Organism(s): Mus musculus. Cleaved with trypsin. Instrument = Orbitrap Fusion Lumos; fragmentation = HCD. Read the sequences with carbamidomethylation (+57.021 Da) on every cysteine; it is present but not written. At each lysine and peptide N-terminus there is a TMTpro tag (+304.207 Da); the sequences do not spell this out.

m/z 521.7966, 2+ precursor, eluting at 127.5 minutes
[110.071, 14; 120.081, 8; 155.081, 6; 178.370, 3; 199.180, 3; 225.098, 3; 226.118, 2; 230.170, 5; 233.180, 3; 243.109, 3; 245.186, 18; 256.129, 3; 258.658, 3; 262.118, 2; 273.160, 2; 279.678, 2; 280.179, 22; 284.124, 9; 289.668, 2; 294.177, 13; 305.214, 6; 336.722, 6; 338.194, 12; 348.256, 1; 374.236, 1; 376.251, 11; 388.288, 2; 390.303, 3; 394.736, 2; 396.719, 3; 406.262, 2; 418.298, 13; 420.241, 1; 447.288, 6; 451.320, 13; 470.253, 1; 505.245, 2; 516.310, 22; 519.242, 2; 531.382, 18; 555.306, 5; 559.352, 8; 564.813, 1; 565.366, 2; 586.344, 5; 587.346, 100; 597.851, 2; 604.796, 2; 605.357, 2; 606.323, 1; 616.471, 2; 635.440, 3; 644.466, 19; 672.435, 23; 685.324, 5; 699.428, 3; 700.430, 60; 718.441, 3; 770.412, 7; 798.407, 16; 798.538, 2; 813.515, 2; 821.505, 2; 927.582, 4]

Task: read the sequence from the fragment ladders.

The precursor appears at m/z 521.7966 with charge 2+; its neutral mass is 1041.579 Da.

The b ions, taken from the N-terminus, build up from a proton (1.007):
b1 376.251: +375.244 = A with the terminal +304.21
b2 447.288: +71.037 = A
b? 685.324: +238.036 = residues not identified by this step
b? 798.407: +113.083 = L/I
The whole peptide (MH+ - H2O) lies 226.17 above the last b ion, matching possibly L/I + L/I

So far the sequence reads AA(238.036 Da)L(226.17 Da), with masses in place of the unread parts. Leu and Ile weigh the same, so both are written L.

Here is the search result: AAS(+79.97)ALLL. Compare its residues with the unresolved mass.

Gap 238.036 -> S(+79.97)A (238.035)
Gap 226.17 -> LL (226.168)
Calculated mass 1041.580 Da; observed 1041.579 Da.

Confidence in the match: secure
Peak assignments: 587.346 is b4-98, 700.430 is b5-98, 516.310 is b3-98, 245.186 is y2, 798.407 is b5, 376.251 is b1, 770.412 is a5, 305.214 is tag ion, 447.288 is b2, 685.324 is b4, 813.515 is b6-98, 348.256 is a1